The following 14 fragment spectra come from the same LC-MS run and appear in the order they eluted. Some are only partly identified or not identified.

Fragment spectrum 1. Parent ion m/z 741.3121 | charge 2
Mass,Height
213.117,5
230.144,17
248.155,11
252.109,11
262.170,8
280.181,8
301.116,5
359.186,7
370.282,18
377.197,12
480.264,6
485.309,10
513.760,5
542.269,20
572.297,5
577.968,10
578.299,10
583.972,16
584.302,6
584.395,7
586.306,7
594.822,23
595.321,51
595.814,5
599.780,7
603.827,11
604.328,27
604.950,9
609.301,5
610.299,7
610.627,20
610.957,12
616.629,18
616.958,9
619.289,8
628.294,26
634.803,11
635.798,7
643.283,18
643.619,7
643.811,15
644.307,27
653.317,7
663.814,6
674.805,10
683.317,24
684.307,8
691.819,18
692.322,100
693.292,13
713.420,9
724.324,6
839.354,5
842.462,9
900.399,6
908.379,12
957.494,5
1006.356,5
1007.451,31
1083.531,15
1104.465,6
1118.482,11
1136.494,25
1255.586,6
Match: DK(+4)EVS(ph)DDEAEEK(+4) (0.99)
Formula: C55H81[2H]8N14O31P; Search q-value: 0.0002; From protein: Heat shock protein HSP 90-alpha (HSP90AA1, P07900); Neutral mass: 1480.610 Da; Stretches of unproven order: D1-K2, A9-E10, E11-K12
Annotated peaks: 230.14 [b2-H2O], 248.16 [b2], 262.17 [y2-H2O], 280.18 [y2], 359.19 [b3-H2O], 377.20 [b3], 480.26 [y4], 609.30 [y5], 634.80 [y11-H3PO4++], 692.32 [parent-H3PO4++], 724.32 [y6], 839.35 [y7], 908.38 [y8-H3PO4], 1006.36 [y8], 1007.45 [y9-H3PO4], 1104.47 [b10-H3PO4], 1136.49 [y10-H3PO4]

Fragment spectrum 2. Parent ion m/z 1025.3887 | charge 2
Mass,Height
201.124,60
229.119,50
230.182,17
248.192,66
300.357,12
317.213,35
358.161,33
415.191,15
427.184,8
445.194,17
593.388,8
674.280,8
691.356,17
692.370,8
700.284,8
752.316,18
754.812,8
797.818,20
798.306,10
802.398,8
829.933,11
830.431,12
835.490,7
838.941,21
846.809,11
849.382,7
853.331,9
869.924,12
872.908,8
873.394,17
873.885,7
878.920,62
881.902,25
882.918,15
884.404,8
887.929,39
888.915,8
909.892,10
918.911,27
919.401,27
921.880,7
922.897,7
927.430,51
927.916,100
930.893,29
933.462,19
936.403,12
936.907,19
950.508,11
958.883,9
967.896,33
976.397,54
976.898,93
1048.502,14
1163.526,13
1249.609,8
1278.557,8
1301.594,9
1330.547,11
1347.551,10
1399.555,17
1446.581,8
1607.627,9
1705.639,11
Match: DLESC(cam)S(ph)DDDNQGSK(+4)S(ph)PK(+4) (0.98)
Formula: C72H110[2H]8N22O41P2S; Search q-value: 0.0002; From protein: G patch domain-containing protein 4 (GPATCH4, Q5T3I0); Neutral mass: 2048.763 Da; Stretches of unproven order: D1-L2, C5-S6, N10-Q11, G12-K14, P16-K17
Annotated peaks: 201.12 [a2], 229.12 [b2], 230.18 [y2-H2O], 248.19 [y2], 317.21 [y3-H3PO4], 358.16 [b3], 415.19 [y3], 427.18 [b4-H2O], 445.19 [b4], 593.39 [y6-H3PO4], 674.28 [y12-H3PO4++], 691.36 [y6], 797.82 [y14-H3PO4++], 802.40 [y7-NH3], 835.49 [y8-H3PO4], 846.81 [y14++], 933.46 [y8], 950.51 [y9-H3PO4], 976.40 [parent-H3PO4++], 976.90 [parent-H3PO4++ isotope], 1048.50 [y9], 1163.53 [y10], 1278.56 [y11]

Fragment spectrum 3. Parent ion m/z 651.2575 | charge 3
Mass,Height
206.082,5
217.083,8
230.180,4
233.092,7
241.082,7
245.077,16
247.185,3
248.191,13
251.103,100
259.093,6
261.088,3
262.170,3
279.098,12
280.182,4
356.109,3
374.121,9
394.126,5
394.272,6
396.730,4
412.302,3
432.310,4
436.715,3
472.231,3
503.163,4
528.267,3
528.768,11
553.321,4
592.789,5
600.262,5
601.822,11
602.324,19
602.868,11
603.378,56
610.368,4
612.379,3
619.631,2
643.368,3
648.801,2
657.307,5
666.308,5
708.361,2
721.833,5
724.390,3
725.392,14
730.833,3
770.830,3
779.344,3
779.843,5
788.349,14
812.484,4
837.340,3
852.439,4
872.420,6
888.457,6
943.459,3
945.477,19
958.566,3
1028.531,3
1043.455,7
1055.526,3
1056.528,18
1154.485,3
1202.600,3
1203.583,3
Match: DYDEEEQGYDS(ph)EK(+4)EK(+4) (0.99)
Formula: C77H103[2H]8N18O39P; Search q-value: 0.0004; From protein: Serine/arginine-rich splicing factor 11 (SRSF11, Q05519); Neutral mass: 1950.751 Da; Stretches of unproven order: D1-Y2, E4-Q7, G8-E12, E14-K15
Annotated peaks: 217.08 [int(DE-CO)], 241.08 [int(EE-H2O)], 245.08 [int(DE)], 251.10 [a2], 259.09 [int(EE)], 261.09 [b2-H2O], 262.17 [y2-H2O], 279.10 [b2], 280.18 [y2], 356.11 [int(DEE-H2O)], 374.12 [int(DEE)], 394.13 [b3], 412.30 [y3], 503.16 [int(DEEE)], 610.37 [y5-H3PO4], 725.39 [y6-H3PO4], 730.83 [y12-H3PO4++], 788.35 [y13-H3PO4++], 837.34 [y13++], 888.46 [y7-H3PO4], 945.48 [y8-H3PO4], 1043.46 [y8], 1154.49 [y9-NH3]

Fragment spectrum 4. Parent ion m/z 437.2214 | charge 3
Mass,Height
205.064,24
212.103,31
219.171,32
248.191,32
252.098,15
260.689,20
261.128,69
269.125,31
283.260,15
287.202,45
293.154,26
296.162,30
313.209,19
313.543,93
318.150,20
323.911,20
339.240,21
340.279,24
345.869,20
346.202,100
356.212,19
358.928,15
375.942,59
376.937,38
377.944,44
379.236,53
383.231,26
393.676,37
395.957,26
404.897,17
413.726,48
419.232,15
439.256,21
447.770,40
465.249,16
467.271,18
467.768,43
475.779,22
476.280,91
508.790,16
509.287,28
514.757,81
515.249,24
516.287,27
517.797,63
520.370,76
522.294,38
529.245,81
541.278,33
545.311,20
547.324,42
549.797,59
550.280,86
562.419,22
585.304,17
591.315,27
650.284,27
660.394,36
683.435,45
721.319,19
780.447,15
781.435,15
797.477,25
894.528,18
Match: IM(ox)GPNYT(ph)PGK(+4)K(+4) (0.45)
Neutral mass: 1308.642 Da
Annotated peaks: 219.17 [y4++], 260.69 [y5-H3PO4++], 261.13 [b2], 269.13 [int(GPN)], 283.26 [y2], 287.20 [int(PGK(+4))], 318.15 [b3], 340.28 [y3], 447.77 [y8-H3PO4++], 465.25 [b5-CH4SO], 476.28 [y9-H3PO4++], 520.37 [y5-H3PO4], 529.25 [b5], 549.80 [y10-H3PO4++], 683.44 [y6-H3PO4], 797.48 [y7-H3PO4], 894.53 [y8-H3PO4]

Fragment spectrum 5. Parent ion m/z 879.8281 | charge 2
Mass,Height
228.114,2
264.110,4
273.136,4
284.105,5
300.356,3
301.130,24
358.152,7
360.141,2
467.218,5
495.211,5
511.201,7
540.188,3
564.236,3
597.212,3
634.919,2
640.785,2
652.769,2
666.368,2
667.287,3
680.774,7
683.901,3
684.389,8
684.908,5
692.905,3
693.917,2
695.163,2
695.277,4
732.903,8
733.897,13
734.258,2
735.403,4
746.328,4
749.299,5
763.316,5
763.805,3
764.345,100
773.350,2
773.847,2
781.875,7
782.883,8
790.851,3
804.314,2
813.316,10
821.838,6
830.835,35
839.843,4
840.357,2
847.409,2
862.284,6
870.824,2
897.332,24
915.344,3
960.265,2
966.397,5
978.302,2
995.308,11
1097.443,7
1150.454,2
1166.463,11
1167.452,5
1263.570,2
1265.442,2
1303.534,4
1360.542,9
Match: YHGHS(ph)MSDPGVSY(ph)R(+6) (0.85) or YHGHS(ph)MSDPGVS(ph)YR(+6) (0.15)
Positional isomers that this scan does not fully resolve.
Formula: C62[13C]6H99N21O28P2S; Neutral mass: 1757.642 Da; Stretches of unproven order: Y1-H2, S7-D8, G10-V11, S12-R14
Annotated peaks for the leading candidate: 273.14 [a2], 301.13 [b2], 358.15 [b3], 467.22 [a4], 495.21 [b4], 511.20 [y3], 564.24 [b5-H3PO4], 667.29 [y5], 680.77 [y12-H3PO4++], 695.28 [b6-H3PO4], 746.33 [y6-H2O], 764.35 [y6], 830.84 [parent-H3PO4++], 870.82 [parent-H2O++], 897.33 [b8-H3PO4], 966.40 [y8], 995.31 [b8], 1097.44 [y9], 1166.46 [y10-H3PO4], 1303.53 [y11-H3PO4], 1360.54 [y12-H3PO4]

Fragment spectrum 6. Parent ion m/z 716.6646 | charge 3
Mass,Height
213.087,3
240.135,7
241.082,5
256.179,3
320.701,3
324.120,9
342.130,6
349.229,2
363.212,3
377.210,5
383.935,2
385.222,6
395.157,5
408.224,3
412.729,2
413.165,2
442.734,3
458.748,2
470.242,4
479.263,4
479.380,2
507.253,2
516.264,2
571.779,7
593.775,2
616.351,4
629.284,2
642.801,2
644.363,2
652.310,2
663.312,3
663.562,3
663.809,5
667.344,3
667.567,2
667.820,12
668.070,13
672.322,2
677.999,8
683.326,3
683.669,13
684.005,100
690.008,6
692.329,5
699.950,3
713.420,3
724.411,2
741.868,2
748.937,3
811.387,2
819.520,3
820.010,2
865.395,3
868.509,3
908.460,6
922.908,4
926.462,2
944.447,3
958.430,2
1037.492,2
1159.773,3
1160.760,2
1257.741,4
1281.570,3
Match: R(+6)GLLYDS(ph)DEEDEER(+6)PAR(+6) (0.99)
Formula: C66[13C]18H133N26O37P; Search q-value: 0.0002; From protein: DNA replication licensing factor MCM2 (MCM2, P49736); Neutral mass: 2146.972 Da; Stretches of unproven order: R1-D6, P15-R17
Annotated peaks: 256.18 [y4++], 320.70 [y5++], 349.23 [y3], 385.22 [y6++], 442.73 [y7++], 507.25 [y8++], 571.78 [y9++], 629.28 [y10++], 663.81 [y11-H3PO4++], 684.01 [parent-H3PO4+++], 724.41 [b6], 908.46 [b8-H3PO4], 944.45 [y16-H3PO4++], 1037.49 [b9-H3PO4], 1281.57 [b11-H3PO4]

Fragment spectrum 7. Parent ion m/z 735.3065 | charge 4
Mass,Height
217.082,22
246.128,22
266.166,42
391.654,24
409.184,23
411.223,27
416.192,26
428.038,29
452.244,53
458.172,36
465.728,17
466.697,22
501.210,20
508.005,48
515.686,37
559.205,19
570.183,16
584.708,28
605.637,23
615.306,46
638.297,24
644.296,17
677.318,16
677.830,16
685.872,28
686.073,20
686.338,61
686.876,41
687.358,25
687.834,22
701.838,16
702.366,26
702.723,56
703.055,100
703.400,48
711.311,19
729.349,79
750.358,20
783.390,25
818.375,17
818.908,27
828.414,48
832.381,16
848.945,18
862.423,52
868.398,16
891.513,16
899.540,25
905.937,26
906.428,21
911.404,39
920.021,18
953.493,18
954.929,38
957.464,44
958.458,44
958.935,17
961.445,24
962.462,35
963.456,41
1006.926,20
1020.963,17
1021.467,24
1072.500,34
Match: IGHHS(ph)TSDDSSAYR(+6)S(ph)VDEVNYWDK(+4) (0.60) or IGHHSTS(ph)DDSSAYR(+6)S(ph)VDEVNYWDK(+4) (0.20) or IGHHST(ph)SDDSSAYR(+6)S(ph)VDEVNYWDK(+4) (0.20)
Positional isomers that this scan does not fully resolve.
From protein: 2-oxoisovalerate dehydrogenase subunit alpha, mitochondrial (BCKDHA, P12694); Neutral mass: 2937.197 Da
Annotated peaks for the leading candidate: 266.17 [y2], 391.65 [b7-H2O++], 409.18 [b8-H3PO4++], 452.24 [y3], 458.17 [b8++], 466.70 [b9-H3PO4++], 515.69 [b9++], 559.21 [b10++], 615.31 [y4], 729.35 [y5], 783.39 [y12-H3PO4++], 818.91 [y13-H3PO4++], 828.41 [y6], 832.38 [y12++], 862.42 [y14-H3PO4++], 905.94 [y15-H3PO4++], 911.40 [y14++], 954.93 [y15++], 957.46 [y7], 963.46 [y16-H3PO4++], 1006.93 [b18-H3PO4++], 1020.96 [y17-H3PO4++], 1021.47 [y17-H3PO4++ isotope], 1072.50 [y8]

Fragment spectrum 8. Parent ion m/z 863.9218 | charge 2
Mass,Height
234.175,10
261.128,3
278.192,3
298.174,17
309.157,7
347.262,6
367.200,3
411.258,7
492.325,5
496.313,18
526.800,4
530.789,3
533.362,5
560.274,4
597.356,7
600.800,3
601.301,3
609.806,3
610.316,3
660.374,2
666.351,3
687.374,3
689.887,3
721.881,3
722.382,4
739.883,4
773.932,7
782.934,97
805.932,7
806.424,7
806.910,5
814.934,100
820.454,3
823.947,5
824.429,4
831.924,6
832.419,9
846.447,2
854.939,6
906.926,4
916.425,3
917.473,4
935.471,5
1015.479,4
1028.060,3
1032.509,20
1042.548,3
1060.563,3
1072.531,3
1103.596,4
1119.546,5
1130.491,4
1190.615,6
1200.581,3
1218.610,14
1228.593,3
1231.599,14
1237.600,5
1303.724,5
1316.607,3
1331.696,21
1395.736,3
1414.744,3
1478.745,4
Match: SVS(ph)QER(+6)LEDSVLM(ox)K(+4) (0.70) or S(ph)VSQER(+6)LEDSVLM(ox)K(+4) (0.25)
Positional isomers that this scan does not fully resolve.
From protein: Rho GTPase-activating protein 21 (ARHGAP21, Q5T5U3); Neutral mass: 1725.829 Da
Annotated peaks for the leading candidate: 234.18 [y2-CH4SO], 261.13 [int(LM(ox))], 298.17 [y2], 347.26 [y3-CH4SO], 411.26 [y3], 533.36 [y5-CH4SO], 560.27 [b10-H3PO4++], 597.36 [y5], 609.81 [b11-H3PO4++], 666.35 [b12-H3PO4++], 687.37 [y11++], 721.88 [y12-H3PO4++], 722.38 [y12-H3PO4++ isotope], 814.93 [parent-H3PO4++], 831.92 [parent-CH4SO++], 832.42 [parent-CH4SO++ isotope], 917.47 [b8-H3PO4], 1032.51 [b9-H3PO4], 1119.55 [b10-H3PO4], 1130.49 [b9], 1218.61 [b11-H3PO4], 1316.61 [b11], 1331.70 [b12-H3PO4], 1478.75 [b13-H3PO4]

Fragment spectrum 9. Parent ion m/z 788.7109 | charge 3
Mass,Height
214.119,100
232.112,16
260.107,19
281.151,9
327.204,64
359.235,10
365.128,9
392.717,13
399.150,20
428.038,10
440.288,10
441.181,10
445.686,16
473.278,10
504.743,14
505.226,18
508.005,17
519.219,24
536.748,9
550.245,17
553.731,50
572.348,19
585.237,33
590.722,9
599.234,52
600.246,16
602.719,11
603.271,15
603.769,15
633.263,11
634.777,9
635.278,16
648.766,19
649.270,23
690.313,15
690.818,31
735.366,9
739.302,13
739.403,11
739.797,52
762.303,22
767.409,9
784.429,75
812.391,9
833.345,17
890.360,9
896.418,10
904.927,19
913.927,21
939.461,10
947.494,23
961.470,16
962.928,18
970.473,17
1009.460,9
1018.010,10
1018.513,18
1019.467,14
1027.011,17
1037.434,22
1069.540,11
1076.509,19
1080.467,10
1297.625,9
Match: NVIIWGNHS(ph)STQYPDVNHAK(+4) (0.35) or NVIIWGNHSS(ph)TQYPDVNHAK(+4) (0.35) or NVIIWGNHSST(ph)QYPDVNHAK(+4) (0.15)
Positional isomers that this scan does not fully resolve.
From protein: Malate dehydrogenase, cytoplasmic (MDH1, P40925); Neutral mass: 2363.111 Da
Annotated peaks for the leading candidate: 214.12 [b2], 327.20 [b3], 359.24 [y3], 392.72 [y7++], 440.29 [b4], 473.28 [y4], 572.35 [y5], 735.37 [y13-H3PO4++], 784.43 [y7], 913.93 [y16-H3PO4++], 947.49 [y8], 962.93 [y16++], 970.47 [y17-H3PO4++], 1019.47 [y17++], 1027.01 [y18-H3PO4++]

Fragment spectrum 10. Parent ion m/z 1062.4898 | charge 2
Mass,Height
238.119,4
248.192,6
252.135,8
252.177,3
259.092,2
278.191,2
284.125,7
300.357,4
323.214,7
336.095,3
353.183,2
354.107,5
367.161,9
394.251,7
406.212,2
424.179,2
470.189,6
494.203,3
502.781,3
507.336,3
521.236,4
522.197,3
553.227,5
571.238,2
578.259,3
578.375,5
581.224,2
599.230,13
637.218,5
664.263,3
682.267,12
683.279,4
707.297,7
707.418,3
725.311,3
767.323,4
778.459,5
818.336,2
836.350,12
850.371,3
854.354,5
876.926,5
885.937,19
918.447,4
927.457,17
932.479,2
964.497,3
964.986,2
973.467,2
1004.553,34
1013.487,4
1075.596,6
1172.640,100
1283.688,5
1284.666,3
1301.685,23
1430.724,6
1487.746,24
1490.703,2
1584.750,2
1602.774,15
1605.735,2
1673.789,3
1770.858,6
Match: ATT(ph)PADGEEPAPEAEALAAAR(+6) (0.95) or AT(ph)TPADGEEPAPEAEALAAAR(+6) (0.05)
Positional isomers that this scan does not fully resolve.
Formula: C79[13C]6H137N24O37P; From protein: EKC/KEOPS complex subunit TP53RK (TP53RK, Q96S44); Neutral mass: 2122.965 Da; Stretches of unproven order: A1-T3, P4-A5, P12-E13, A20-R21
Annotated peaks for the leading candidate: 252.18 [y2], 259.09 [int(EE)], 284.13 [int(PAD)], 323.21 [y3], 336.10 [b3-H2O], 353.18 [b4-H3PO4], 354.11 [b3], 394.25 [y4], 470.19 [int(PADGE)], 494.20 [a5], 502.78 [y10++], 507.34 [y5], 522.20 [b5], 578.38 [y6], 599.23 [int(PADGEE)], 637.22 [b6], 707.42 [y7], 725.31 [b8-H3PO4], 778.46 [y8], 854.35 [b9-H3PO4], 876.93 [y18-H2O++], 885.94 [y18++], 927.46 [y19-H3PO4++], 1004.55 [y10], 1013.49 [parent-H3PO4++], 1075.60 [y11], 1172.64 [y12], 1284.67 [y13-NH3], 1301.69 [y13], 1430.72 [y14], 1487.75 [y15], 1584.75 [y16-H2O], 1602.77 [y16], 1770.86 [y18]

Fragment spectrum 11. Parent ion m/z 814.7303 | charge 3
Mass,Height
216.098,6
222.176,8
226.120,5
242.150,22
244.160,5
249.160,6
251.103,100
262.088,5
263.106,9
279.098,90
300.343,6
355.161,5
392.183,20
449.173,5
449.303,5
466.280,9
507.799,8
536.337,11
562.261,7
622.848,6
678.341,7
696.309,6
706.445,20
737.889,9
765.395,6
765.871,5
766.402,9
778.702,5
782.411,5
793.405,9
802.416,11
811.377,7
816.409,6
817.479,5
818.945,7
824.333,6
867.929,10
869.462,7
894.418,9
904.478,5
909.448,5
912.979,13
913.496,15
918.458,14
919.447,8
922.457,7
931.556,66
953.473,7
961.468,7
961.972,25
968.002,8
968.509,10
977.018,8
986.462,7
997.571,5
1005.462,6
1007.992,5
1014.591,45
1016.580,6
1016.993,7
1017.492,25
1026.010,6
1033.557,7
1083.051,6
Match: DYIQSTMETEK(+4)T(ph)PQGLSNLAK(+4) (0.98)
Formula: C100H157[2H]8N26O40PS; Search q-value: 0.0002; From protein: EKC/KEOPS complex subunit TP53RK (TP53RK, Q96S44); Neutral mass: 2441.169 Da; Stretches of unproven order: D1-Y2, T9-E10, K11-T12, P13-Q14, G15-L16, N18-L19, A20-K21
Annotated peaks: 216.10 [int(QS)], 222.18 [y2], 226.12 [int(PQ)], 242.15 [int(IQ)], 251.10 [a2], 279.10 [b2], 392.18 [b3], 449.17 [int(STME)], 449.30 [y4], 466.28 [y9++], 507.80 [y10-H3PO4++], 536.34 [y5], 622.85 [y11++], 706.45 [y7], 737.89 [y13++], 793.41 [y14-H2O++], 802.42 [y14++], 817.48 [y8-NH3], 818.95 [y15-H3PO4++], 867.93 [y15++], 869.46 [y16-H3PO4++], 909.45 [y16-H2O++], 912.98 [y17-H3PO4++], 918.46 [y16++], 931.56 [y9], 953.47 [y17-NH3++], 961.97 [y17++], 977.02 [y18-H3PO4++], 1014.59 [y10-H3PO4], 1016.99 [y18-H2O++], 1017.49 [y18-NH3++], 1026.01 [y18++], 1033.56 [y19-H3PO4++]

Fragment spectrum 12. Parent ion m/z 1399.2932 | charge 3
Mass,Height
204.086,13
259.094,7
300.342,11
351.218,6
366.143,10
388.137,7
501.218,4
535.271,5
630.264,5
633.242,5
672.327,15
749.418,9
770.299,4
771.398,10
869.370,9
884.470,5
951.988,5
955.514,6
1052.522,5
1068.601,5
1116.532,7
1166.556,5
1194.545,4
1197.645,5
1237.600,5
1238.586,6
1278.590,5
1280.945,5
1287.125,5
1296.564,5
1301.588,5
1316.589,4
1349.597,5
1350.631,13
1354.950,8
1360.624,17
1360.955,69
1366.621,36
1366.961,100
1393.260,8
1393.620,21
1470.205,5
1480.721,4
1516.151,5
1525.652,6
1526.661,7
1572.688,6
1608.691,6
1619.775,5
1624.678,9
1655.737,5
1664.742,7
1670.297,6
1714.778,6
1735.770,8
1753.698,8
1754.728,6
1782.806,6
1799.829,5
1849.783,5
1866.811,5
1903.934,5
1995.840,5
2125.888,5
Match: EEELEETGNQHNDVEIEEAGEEEEK(+4)EIAIVHS(ph)DAEK(+4) (0.99)
Formula: C169H256[2H]8N45O77P; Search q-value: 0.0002; From protein: Pinin (PNN, Q9H307); Neutral mass: 4194.858 Da; Stretches of unproven order: E6-N12, D13-V14, E18-E26, I27-I29, S32-D33, A34-K36
Annotated peaks: 259.09 [b2], 351.22 [y3], 388.14 [b3], 501.22 [b4], 535.27 [y5-H3PO4], 630.26 [b5], 633.24 [y5], 672.33 [y6-H3PO4], 770.30 [y6], 771.40 [y7-H3PO4], 869.37 [y7], 884.47 [y8-H3PO4], 951.99 [y17-H3PO4++], 955.51 [y9-H3PO4], 1068.60 [y10-H3PO4], 1116.53 [y20-H3PO4++], 1166.56 [y10], 1197.65 [y11-H3PO4], 1237.60 [y22-H3PO4++], 1278.59 [y11-NH3], 1287.13 [y23-H3PO4++], 1366.62 [parent-H3PO4+++], 1366.96 [parent-H3PO4+++ isotope], 1393.26 [parent-H2O+++], 1393.62 [y24++], 1470.21 [y26-H3PO4++], 1619.78 [y29-H3PO4++], 1624.68 [b14], 1655.74 [b29-NH3++], 1670.30 [y30-H3PO4++], 1753.70 [b15], 1849.78 [b16-NH3], 1866.81 [b16], 1995.84 [b17]

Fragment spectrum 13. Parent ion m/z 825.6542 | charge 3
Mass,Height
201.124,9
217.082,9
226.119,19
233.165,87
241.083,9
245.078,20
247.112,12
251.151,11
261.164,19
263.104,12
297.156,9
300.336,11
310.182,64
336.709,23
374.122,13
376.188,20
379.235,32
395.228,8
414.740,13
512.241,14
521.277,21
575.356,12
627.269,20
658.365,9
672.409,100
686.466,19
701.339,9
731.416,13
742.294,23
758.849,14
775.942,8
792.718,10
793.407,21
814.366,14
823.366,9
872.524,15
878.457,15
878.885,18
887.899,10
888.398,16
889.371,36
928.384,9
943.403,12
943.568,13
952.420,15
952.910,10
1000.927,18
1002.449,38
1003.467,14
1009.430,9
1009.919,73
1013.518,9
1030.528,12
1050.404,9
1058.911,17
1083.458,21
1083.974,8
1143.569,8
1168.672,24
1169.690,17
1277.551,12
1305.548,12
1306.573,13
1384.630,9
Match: LFDEEEDS(ph)S(ph)EK(+4)LFDDSDER(+6) (0.90)
Formula: C90[13C]6H139[2H]4N23O49P2; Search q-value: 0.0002; From protein: 17S U2 SnRNP complex component HTATSF1 (HTATSF1, O43719); Neutral mass: 2473.941 Da; Stretches of unproven order: L1-F2, E4-K11, S16-D17, E18-R19
Annotated peaks: 233.17 [a2], 261.16 [b2], 310.18 [y2], 374.12 [int(DEE)], 376.19 [b3], 512.24 [y4], 627.27 [y5], 742.29 [y6], 889.37 [y7], 1002.45 [y8], 1058.91 [y17-H3PO4++]

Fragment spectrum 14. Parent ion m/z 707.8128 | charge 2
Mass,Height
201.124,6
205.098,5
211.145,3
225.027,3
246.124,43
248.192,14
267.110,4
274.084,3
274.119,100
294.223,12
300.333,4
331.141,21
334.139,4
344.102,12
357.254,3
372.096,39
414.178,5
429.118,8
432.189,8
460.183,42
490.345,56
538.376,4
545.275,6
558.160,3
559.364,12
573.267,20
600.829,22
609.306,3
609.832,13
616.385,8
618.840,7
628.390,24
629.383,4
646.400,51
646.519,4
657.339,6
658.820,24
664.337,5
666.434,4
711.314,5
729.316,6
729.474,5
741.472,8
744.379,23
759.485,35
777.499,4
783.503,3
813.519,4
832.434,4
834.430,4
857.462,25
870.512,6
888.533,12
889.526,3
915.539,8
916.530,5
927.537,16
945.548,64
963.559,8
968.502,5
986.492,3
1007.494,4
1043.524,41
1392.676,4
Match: S(ph)GFGEISS(ph)PVIR(+6) (0.99)
Formula: C49[13C]6H91N15O24P2; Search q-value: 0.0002; From protein: Nuclear pore complex protein Nup107 (NUP107, P57740); Neutral mass: 1413.611 Da; Stretches of unproven order: S1-G2, P9-V10, I11-R12
Annotated peaks: 201.12 [int(IS)], 205.10 [int(GF)], 225.03 [b2], 274.12 [b3-H3PO4], 294.22 [y2], 331.14 [b4-H3PO4], 334.14 [int(FGE)], 344.10 [a3], 372.10 [b3], 429.12 [b4], 460.18 [b5-H3PO4], 490.35 [y4], 558.16 [b5], 559.36 [y5-H3PO4], 573.27 [b6-H3PO4], 646.40 [y6-H3PO4], 657.34 [y5], 658.82 [parent-H3PO4++], 744.38 [y6], 759.49 [y7-H3PO4], 857.46 [y7], 888.53 [y8-H3PO4], 945.55 [y9-H3PO4], 968.50 [y8-H2O], 1043.52 [y9]

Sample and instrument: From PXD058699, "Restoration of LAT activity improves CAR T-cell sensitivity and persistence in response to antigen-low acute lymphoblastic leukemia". organism=Homo sapiens. Conditions of this sample: strain: Jurkat (CD22BBz CAR clone) co-incubated with NALM6; material: cells; time: 15 min co-incubation; extract: phosphopeptides (TiO2 and Fe-NTA enrichment); fraction: high pH fraction 11. The protein sample was treated with trypsin for digestion. Instrument: Q Exactive HF-X; fragmentation: HCD.